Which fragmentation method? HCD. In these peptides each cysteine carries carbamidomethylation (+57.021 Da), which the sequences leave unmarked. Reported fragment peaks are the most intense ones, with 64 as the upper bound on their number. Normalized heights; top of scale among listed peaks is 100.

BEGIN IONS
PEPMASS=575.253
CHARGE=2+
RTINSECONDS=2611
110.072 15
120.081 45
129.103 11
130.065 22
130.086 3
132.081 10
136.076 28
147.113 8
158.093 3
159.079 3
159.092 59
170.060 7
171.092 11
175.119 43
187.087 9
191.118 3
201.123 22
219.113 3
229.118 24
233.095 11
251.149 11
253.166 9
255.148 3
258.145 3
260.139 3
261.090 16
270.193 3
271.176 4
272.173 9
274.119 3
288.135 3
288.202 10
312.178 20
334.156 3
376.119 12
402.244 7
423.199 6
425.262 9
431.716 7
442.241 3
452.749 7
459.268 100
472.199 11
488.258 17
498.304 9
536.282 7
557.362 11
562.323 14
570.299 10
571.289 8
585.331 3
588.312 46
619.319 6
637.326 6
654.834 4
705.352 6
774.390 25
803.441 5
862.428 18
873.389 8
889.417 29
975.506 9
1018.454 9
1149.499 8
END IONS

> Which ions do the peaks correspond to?
175.119 is y1 | 288.202 is y2 | 402.244 is y3 | 459.268 is y4 | 588.312 is y5 | 774.390 is y6 | 889.417 is y7 | 1018.454 is y8 | 261.090 is b2 | 376.119 is b3 | 158.093 is y1-NH3 | 270.193 is y2-H2O | 271.176 is y2-NH3 | 442.241 is y4-NH3 | 570.299 is y5-H2O | 571.289 is y5-NH3 | 233.095 is a2 | 1149.499 is prec | 159.092 is Imm-W

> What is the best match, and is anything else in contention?
  MEDWEGNLR (0.99)

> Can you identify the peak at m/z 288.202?
The peak at m/z 288.202 comes from y2, that is, the last 2 residues (LR), charge 1+.

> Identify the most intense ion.
The ion y4 gives the peak at m/z 459.268; it corresponds to the last 4 residues (GNLR), charge 1+.

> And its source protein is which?
Angiopoietin-related protein 7 (ANGPTL7, O43827), residues 223 to 231.